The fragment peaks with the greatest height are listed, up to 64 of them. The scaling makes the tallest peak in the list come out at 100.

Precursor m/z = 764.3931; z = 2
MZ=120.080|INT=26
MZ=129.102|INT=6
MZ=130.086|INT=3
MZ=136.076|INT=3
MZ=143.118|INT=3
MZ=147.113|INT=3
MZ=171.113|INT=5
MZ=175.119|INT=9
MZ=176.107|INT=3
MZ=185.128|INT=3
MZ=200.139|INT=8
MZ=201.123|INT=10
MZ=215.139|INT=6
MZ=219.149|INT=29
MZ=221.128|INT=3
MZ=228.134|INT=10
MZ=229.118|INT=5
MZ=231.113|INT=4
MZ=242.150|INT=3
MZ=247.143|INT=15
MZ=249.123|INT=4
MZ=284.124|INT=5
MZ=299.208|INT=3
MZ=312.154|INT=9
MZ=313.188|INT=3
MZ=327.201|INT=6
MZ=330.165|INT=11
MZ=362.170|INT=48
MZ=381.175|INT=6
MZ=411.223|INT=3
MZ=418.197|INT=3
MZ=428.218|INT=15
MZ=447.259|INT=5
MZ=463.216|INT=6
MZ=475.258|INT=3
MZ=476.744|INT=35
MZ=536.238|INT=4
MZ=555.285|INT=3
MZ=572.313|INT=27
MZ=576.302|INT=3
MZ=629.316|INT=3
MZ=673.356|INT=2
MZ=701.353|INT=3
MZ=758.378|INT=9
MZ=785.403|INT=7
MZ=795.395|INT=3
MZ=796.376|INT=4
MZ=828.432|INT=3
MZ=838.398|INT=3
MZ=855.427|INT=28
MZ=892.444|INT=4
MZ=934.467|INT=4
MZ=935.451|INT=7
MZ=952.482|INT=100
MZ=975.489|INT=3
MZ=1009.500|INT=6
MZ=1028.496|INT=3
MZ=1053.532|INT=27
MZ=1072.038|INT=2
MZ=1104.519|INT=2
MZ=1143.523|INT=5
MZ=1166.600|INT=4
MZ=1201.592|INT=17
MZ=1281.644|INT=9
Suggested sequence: FVDITPPGEPVNSR (confidence 99%)
Modifications: none
Bonds covered: 10 of 13
Protein match: Sorting nexin-29 (SNX29, Q8TEQ0)
Measured neutral mass: 1526.772 Da
Fragment annotation: immonium F (120.080), y1 (175.119), internal-DI-CO (201.123), internal-IT (215.139), a2 (219.149), internal-DI (229.118), b2 (247.143), internal-PGE (284.124), internal-DIT-H2O (312.154), internal-DIT (330.165), b3 (362.170), internal-PPGE (381.175), y8²⁺ (428.218), a4 (447.259), b4 (475.258), y9²⁺ (476.744), y5-NH3 (555.285), y5 (572.313), b5 (576.302), b6 (673.356), y6 (701.353), y7 (758.378), y8-NH3 (838.398), y8 (855.427), y9-H2O (934.467), y9-NH3 (935.451), y9 (952.482), b10 (1053.532), y12 (1281.644)

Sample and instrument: Taxon: Homo sapiens. Sample details: clinical group: histologically normal; time: adult; material: B cells; extract: basic reversed-phase peptide fractionation; method: basic reversed-phase fractionation, LTQ Orbitrap Elite; fraction: 15. The spectra were recorded with HCD fragmentation.